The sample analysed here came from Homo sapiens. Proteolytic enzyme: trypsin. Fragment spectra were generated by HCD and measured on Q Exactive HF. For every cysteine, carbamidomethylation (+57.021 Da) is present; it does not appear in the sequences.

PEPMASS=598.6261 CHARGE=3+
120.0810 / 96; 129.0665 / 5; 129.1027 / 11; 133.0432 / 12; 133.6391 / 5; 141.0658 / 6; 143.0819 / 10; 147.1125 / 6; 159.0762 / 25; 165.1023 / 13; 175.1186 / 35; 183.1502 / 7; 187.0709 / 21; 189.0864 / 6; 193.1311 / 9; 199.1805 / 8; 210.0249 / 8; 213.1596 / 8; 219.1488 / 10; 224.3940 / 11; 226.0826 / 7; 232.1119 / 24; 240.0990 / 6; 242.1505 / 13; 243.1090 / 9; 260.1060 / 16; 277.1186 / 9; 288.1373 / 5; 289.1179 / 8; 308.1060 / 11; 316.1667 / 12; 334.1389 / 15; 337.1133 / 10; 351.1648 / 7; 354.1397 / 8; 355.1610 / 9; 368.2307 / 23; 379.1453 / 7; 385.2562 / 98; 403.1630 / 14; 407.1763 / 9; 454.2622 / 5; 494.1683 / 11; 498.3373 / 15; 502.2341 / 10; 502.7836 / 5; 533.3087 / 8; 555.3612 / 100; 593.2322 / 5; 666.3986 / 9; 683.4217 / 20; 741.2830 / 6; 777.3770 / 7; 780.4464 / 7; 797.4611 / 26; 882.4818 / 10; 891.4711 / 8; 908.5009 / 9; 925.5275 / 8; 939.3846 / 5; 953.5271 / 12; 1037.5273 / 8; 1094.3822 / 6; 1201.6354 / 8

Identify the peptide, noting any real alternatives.
DAFCVFEQNQGLPLR (confidence 0.99)

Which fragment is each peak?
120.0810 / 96 imm F; 129.0665 / 5 ?; 129.1027 / 11 ?; 133.0432 / 12 imm C(cam); 133.6391 / 5 ?; 141.0658 / 6 ?; 143.0819 / 10 ?; 147.1125 / 6 ?; 159.0762 / 25 a2; 165.1023 / 13 ?; 175.1186 / 35 y1; 183.1502 / 7 ?; 187.0709 / 21 b2; 189.0864 / 6 ?; 193.1311 / 9 y3^2; 199.1805 / 8 ?; 210.0249 / 8 ?; 213.1596 / 8 ?; 219.1488 / 10 ?; 224.3940 / 11 ?; 226.0826 / 7 ?; 232.1119 / 24 internal-CV-CO; 240.0990 / 6 ?; 242.1505 / 13 ?; 243.1090 / 9 internal-QN; 260.1060 / 16 internal-CV; 277.1186 / 9 internal-FE; 288.1373 / 5 ?; 289.1179 / 8 ?; 308.1060 / 11 internal-FC; 316.1667 / 12 ?; 334.1389 / 15 b3; 337.1133 / 10 ?; 351.1648 / 7 ?; 354.1397 / 8 ?; 355.1610 / 9 ?; 368.2307 / 23 y3-NH3; 379.1453 / 7 internal-AFC; 385.2562 / 98 y3; 403.1630 / 14 ?; 407.1763 / 9 internal-FCV; 454.2622 / 5 ?; 494.1683 / 11 b4; 498.3373 / 15 y4; 502.2341 / 10 ?; 502.7836 / 5 ?; 533.3087 / 8 ?; 555.3612 / 100 y5; 593.2322 / 5 b5; 666.3986 / 9 y6-NH3; 683.4217 / 20 y6; 741.2830 / 6 ?; 777.3770 / 7 ?; 780.4464 / 7 ?; 797.4611 / 26 y7; 882.4818 / 10 ?; 891.4711 / 8 ?; 908.5009 / 9 y8-NH3; 925.5275 / 8 y8; 939.3846 / 5 ?; 953.5271 / 12 ?; 1037.5273 / 8 y9-NH3; 1094.3822 / 6 ?; 1201.6354 / 8 y10

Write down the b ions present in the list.
b2, b3, b4 and b5.

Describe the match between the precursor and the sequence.
Computed m/z 598.6262, giving -0.1 ppm error.

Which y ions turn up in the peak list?
y1, y3, y4, y5, y6, y7, y8 and y10.